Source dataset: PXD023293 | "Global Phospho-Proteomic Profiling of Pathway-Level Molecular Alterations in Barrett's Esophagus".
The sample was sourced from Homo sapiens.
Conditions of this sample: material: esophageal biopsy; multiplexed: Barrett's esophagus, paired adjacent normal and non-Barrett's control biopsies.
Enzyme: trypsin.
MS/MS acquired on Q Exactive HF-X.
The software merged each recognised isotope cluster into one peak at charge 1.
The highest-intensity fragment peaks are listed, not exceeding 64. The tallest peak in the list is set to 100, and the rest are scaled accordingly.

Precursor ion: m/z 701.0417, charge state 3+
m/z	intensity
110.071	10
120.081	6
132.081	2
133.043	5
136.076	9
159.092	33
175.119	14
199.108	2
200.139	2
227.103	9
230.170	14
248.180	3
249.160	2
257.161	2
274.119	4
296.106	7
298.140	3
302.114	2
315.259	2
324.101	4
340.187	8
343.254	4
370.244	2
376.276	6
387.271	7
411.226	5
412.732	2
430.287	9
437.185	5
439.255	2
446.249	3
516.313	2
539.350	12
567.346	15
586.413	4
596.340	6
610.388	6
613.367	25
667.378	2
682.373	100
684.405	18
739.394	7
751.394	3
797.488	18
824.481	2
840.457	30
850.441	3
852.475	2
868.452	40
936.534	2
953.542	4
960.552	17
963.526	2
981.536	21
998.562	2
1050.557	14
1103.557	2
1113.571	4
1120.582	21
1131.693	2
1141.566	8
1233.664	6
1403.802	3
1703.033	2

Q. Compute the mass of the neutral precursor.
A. 2100.103 Da. Working: subtract the proton mass 1.00728 from the m/z, then multiply by 3.

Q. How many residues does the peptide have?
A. Length: 15 residues.

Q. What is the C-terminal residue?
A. Arginine, written R.

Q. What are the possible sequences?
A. [+229.1629]-LSHDWLC[+57.0215]YLAPEIVR
Match probability: 99%

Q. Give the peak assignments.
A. 175.119 -> y1, 387.271 -> y3, 516.313 -> y4, 613.367 -> y5, 684.405 -> y6, 797.488 -> y7, 960.552 -> y8, 1120.582 -> y9, 1233.664 -> y10, 343.254 -> b1, 430.287 -> b2, 567.346 -> b3, 682.373 -> b4, 868.452 -> b5, 981.536 -> b6, 1141.566 -> b7, 257.161 -> y2-NH3, 370.244 -> y3-NH3, 596.340 -> y5-NH3, 667.378 -> y6-NH3, 1103.557 -> y9-NH3, 850.441 -> b5-H2O, 963.526 -> b6-H2O, 315.259 -> a1, 539.350 -> a3, 840.457 -> a5, 953.542 -> a6, 1113.571 -> a7, 199.108 -> int. PE-CO, 227.103 -> int. PE, 274.119 -> int. DW-CO, 296.106 -> int. C[+57.0215]Y-CO, 298.140 -> int. APE, 302.114 -> int. DW, 324.101 -> int. C[+57.0215]Y, 340.187 -> int. PEI, 411.226 -> int. LAPE, 437.185 -> int. LC[+57.0215]Y, 439.255 -> int. PEIV, 110.071 -> immonium H, 133.043 -> immonium C(cam), 136.076 -> immonium Y, 159.092 -> immonium W, 230.170 -> cleaved tag